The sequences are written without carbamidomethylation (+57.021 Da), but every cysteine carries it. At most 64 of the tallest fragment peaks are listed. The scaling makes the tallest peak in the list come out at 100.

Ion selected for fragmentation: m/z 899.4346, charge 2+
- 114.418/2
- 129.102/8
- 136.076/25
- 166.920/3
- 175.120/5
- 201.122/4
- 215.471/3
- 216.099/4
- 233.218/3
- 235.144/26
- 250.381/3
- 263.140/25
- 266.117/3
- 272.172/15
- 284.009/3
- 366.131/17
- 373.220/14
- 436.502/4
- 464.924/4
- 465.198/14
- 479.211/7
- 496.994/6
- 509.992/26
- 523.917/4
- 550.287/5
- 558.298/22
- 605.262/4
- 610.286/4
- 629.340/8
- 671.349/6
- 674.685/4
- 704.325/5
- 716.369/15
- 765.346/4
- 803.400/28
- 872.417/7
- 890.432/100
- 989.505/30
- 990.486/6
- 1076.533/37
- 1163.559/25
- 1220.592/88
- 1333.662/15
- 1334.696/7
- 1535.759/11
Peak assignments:
  175.120 y(1) +R
  272.172 y(2) +P
  373.220 y(3) +T
  558.298 y(5) +GQ
  629.340 y(6) +A
  716.369 y(7) +S
  803.400 y(8) +S
  890.432 y(9) +S
  989.505 y(10) +V
  1076.533 y(11) +S
  1163.559 y(12) +S
  1220.592 y(13) +G
  1333.662 y(14) +L
  1535.759 y(16) +SD
  263.140 b(2) +VY
  465.198 b(4) +SD
  872.417 y(9)-H2O
  704.325 b(7)-H2O
  235.144 a(2)
  216.099 int(SAG)
  366.131 int(YSD)
  479.211 int(YSDL)
  136.076 immonium Y
Interpretation: VYSDLGSSVSSSAGQTPR, probability 0.99
PTMs: none | Share of listed intensity explained: 83% | Bond coverage: 14 of 17 | Protein: Rab11 family-interacting protein 4 (RAB11FIP4, Q86YS3)

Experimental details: The specimen is from Homo sapiens. The technique used to fragment the peptides was HCD.